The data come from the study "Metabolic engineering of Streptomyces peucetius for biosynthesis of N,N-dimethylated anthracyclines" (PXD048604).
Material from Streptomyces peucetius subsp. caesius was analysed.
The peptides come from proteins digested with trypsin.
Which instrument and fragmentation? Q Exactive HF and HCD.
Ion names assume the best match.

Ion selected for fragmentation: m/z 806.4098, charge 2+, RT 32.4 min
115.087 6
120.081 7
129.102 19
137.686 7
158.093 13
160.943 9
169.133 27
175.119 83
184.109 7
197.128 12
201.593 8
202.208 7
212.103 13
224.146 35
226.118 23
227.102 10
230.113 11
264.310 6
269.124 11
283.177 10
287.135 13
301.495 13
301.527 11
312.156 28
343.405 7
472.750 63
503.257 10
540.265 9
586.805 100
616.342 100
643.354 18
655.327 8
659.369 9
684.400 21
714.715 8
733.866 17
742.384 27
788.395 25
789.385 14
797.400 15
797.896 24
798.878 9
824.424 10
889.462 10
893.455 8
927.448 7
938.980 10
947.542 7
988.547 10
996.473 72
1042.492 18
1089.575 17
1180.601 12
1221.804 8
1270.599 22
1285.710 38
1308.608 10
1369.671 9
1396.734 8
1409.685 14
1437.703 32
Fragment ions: y1-NH3 158.09 | int PV-CO 169.13 | y1 175.12 | int PV 197.13 | b3 226.12 | y2-NH3 287.14 | int PVD 312.16 | y8 2+ 472.75 | y4 503.26 | int PVDLD 540.27 | y10 2+ 586.81 | y5 616.34 | y13-NH3 2+ 733.87 | y13 2+ 742.38 | y7 788.40 | p-H2O 2+ 797.40 | p-NH3 2+ 797.90 | b8 824.42 | b10 996.47 | y9-NH3 1042.49 | b12 1180.60 | y11-NH3 1270.60 | y12-NH3 1369.67 | b14 1437.70
Possible sequences:
1. GAPVDLDRGDLAQER 99%
Modified residues: none
Mass error: +2.4 ppm
Intensity explained: 64%
Backbone bonds with an ion: 9 of 14
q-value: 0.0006
Protein match: ROK family protein (OGH68_23705, A0ABY6IE00)
Residues: 15-29
Species: Streptomyces peucetius